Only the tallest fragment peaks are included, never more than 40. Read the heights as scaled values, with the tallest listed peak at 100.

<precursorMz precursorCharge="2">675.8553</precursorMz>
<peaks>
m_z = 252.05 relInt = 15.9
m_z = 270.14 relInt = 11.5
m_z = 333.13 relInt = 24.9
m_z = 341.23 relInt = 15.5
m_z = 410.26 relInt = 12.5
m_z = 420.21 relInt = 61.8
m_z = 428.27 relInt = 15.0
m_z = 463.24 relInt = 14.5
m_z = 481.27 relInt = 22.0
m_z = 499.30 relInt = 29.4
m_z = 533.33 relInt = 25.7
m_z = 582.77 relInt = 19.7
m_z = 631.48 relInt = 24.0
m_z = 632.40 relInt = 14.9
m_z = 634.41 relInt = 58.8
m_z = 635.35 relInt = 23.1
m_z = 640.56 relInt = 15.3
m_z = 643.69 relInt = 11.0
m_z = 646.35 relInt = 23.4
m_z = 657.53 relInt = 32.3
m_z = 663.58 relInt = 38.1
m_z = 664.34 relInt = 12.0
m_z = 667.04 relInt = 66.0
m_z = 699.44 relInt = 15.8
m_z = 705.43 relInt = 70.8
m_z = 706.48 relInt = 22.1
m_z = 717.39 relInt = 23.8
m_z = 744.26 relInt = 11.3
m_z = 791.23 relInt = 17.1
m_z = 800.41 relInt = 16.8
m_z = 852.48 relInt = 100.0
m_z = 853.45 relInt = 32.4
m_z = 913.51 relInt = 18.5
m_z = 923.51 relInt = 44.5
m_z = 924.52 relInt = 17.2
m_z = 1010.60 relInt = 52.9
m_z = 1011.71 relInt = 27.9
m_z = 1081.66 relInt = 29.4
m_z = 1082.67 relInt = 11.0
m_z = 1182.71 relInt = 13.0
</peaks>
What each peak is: [(852.48, "y8"), (705.43, "y7"), (667.04, "p-H2O(2+)"), (420.21, "y4"), (634.41, "y6"), (1010.60, "y10"), (923.51, "y9"), (853.45, "y8 isotope"), (1081.66, "y11"), (499.30, "b6"), (1011.71, "y10 isotope"), (533.33, "y5"), (333.13, "y3"), (631.48, "y13-H2O(2+)"), (717.39, "b8"), (646.35, "b7"), (635.35, "y6 isotope"), (706.48, "y7 isotope"), (481.27, "b6-H2O"), (913.51, "b10-H2O"), (924.52, "y9 isotope"), (800.41, "b9-H2O"), (699.44, "b8-H2O"), (341.23, "b4"), (640.56, "y13(2+)"), (428.27, "b5"), (1182.71, "y12"), (410.26, "b5-H2O"), (270.14, "b3"), (1082.67, "y11 isotope")]
Top hit: APTASAFATISASR
Probability: 99%
Alternative assignments: n/a
Explained intensity: 83%; Bond coverage: 11 of 13; Precursor neutral mass: 1349.696 Da; Residues whose order the peaks leave open: A12-R14

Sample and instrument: organism=Cutibacterium granulosum DSM 20700. The proteins were cleaved with trypsin. Instrument used: Orbitrap Fusion Lumos. Fragmentation used: CID. Fragment masses are of low resolution, good to about 0.5 m/z.